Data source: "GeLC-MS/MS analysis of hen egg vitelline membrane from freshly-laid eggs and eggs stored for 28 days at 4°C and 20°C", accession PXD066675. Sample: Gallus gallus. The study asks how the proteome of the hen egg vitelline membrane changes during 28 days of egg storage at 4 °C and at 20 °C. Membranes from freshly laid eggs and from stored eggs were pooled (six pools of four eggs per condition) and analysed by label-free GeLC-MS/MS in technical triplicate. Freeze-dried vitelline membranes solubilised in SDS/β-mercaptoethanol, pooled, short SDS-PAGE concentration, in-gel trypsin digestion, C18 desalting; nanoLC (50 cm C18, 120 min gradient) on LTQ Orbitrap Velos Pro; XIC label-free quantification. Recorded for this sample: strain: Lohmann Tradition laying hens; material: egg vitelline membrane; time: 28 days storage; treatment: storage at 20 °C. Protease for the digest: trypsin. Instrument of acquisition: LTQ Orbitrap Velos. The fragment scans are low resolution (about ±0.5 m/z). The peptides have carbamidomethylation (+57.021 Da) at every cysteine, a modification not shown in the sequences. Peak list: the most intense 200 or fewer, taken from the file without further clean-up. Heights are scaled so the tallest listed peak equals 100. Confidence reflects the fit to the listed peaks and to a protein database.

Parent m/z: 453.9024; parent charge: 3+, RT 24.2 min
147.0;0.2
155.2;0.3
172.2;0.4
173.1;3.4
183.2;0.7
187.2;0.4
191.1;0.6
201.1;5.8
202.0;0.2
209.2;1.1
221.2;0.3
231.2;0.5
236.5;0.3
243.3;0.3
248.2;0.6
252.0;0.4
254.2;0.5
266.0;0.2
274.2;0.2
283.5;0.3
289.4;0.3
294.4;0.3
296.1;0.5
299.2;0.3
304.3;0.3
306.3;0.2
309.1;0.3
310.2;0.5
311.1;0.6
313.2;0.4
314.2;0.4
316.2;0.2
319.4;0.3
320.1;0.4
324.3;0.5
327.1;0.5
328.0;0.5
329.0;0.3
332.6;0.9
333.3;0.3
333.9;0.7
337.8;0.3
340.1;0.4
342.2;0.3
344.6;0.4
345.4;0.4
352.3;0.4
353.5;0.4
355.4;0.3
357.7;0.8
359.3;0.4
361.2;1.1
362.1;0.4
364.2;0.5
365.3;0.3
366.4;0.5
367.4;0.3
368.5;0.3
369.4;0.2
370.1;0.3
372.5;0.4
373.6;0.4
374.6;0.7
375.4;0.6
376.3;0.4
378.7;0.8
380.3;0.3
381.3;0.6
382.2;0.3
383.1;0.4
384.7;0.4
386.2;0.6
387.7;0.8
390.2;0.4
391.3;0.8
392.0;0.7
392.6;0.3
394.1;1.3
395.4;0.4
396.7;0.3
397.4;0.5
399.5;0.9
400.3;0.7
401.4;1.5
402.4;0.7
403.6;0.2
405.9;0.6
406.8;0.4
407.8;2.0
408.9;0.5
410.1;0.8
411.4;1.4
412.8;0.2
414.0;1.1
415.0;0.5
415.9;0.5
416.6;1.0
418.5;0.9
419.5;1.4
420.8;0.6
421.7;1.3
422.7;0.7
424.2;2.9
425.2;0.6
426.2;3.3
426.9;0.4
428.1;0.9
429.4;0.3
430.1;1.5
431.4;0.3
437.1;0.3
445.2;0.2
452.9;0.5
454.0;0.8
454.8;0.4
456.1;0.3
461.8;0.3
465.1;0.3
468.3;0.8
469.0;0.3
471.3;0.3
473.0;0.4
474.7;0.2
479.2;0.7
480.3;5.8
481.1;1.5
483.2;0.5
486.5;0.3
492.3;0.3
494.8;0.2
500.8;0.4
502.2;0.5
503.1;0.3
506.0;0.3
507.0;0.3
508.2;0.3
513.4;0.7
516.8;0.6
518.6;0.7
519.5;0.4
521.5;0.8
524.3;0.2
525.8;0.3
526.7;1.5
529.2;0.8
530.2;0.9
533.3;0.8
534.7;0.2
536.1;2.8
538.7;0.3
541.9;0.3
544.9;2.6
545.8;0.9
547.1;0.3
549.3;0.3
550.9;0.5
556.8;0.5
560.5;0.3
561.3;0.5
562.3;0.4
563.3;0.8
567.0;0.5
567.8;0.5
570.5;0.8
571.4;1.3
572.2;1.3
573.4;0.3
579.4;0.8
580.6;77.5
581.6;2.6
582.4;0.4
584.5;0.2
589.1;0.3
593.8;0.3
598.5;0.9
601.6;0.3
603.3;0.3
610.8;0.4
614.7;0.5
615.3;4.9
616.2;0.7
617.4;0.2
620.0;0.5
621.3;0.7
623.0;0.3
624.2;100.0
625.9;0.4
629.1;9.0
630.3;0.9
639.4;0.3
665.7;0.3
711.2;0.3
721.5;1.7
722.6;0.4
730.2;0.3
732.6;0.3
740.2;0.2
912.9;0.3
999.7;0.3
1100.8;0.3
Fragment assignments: 173.1 (a(2)), 201.1 (b(2)), 480.3 (y(8) 2+), 544.9 (y(9) 2+), 580.6 (y(10) 2+), 624.2 (y(11) 2+)
Likeliest peptide: ISAETHCSILTK [99%]
Formula: C57H98N16O20S
Precursor error: -0.8 ppm
Share of listed intensity explained: 61%
Cleavages seen: 4 of 11
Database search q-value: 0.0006
Stretches of unproven order: T5-K12